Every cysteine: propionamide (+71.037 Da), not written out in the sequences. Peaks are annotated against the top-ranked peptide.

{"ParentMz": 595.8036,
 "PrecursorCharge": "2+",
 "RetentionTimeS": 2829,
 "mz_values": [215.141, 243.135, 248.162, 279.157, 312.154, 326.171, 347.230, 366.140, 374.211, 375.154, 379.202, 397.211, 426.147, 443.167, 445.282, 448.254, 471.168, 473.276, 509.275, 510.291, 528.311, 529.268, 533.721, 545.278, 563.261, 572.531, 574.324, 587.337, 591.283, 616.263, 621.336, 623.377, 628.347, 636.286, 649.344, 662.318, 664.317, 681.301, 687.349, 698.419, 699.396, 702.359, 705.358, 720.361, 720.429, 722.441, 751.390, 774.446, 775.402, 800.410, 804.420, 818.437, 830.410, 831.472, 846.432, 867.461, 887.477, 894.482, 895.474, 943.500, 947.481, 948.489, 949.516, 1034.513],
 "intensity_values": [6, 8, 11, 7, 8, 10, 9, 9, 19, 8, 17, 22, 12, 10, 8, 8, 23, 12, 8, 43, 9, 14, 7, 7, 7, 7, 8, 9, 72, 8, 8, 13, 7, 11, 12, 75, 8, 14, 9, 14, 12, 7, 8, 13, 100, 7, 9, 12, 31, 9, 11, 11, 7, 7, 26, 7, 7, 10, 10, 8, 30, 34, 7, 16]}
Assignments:
248.162 → y2
347.230 → y3
510.291 → y4
623.377 → y5
720.429 → y6
894.482 → y7
471.168 → b4
681.301 → b6
374.211 → internal-PLY
473.276 → internal-PLYV
574.324 → internal-PLYVT
Peptide: (pyro)-QANCPLYVTK [0.99]
Calculated monoisotopic mass: 1189.5801 Da; Mass error: +10.5 ppm; Explained intensity: 27%; Cleavages seen: 6 of 9; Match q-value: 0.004; Protein match: Dihydropyrimidinase-related protein 4 (DPYSL4, O14531); Neutral mass: 1189.593 Da; Stretches of unproven order: Q1-N3, T9-K10

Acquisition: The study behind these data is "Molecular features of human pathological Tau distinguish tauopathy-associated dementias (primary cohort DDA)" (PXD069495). Source species: Homo sapiens. Experimental condition: material: cerebral cortex; clinical group: chronic traumatic encephalopathy; extract: sarkosyl-insoluble fraction. Proteins were digested with trypsin. Mass spectrometer: timsTOF Pro.